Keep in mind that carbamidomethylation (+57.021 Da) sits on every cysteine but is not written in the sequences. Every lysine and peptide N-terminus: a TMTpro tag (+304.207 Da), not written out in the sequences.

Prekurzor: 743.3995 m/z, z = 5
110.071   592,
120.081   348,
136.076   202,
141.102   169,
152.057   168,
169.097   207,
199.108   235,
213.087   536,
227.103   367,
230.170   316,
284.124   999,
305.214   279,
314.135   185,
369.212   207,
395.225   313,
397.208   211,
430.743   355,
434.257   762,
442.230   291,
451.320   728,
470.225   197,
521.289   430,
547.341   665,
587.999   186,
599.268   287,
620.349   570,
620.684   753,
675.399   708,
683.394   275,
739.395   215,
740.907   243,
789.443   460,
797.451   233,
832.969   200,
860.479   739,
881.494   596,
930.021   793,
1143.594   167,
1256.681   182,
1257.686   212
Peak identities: 451.320 = y1, 683.394 = y9 2+, 740.907 = y10 2+, 797.451 = y11 2+, 832.969 = y12 2+, 881.494 = y13 2+, 587.999 = y13 3+, 930.021 = y14 2+, 620.349 = y14 3+, 434.257 = b1, 547.341 = b2, 675.399 = b3, 789.443 = b4, 860.479 = b5, 1143.594 = b8, 1256.681 = b9, 141.102 = int AP-CO, 169.097 = int AP, 199.108 = int PE-CO, 213.087 = int PD, 227.103 = int PE, 284.124 = int APD, 314.135 = int PES, 397.208 = int PDAI, 470.225 = int PESGV, 599.268 = int PESGVE, 305.214 = cleaved tag, 620.684 = y14 3+ iso1, 1257.686 = b9 iso1
Peptide candidates:
#1 ELQNAPDAIPESGVEPPALDTAWVEATRK (confidence 99%)
Chemical formula: C152[13C]14H264N38[15N]4O53 | Monoisotopic mass: 3711.9605 Da | Backbone bonds with an ion: 14 of 28 | Source protein: COP9 signalosome complex subunit 1 (GPS1, Q13098) | Residues: 108-136 | Organism: Homo sapiens | Neutral mass: 3711.961 Da

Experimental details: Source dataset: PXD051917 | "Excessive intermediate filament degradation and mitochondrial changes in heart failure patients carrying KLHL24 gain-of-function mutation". Organism: Homo sapiens. Proteins were digested with trypsin. These are HCD spectra acquired on Orbitrap Exploris 480.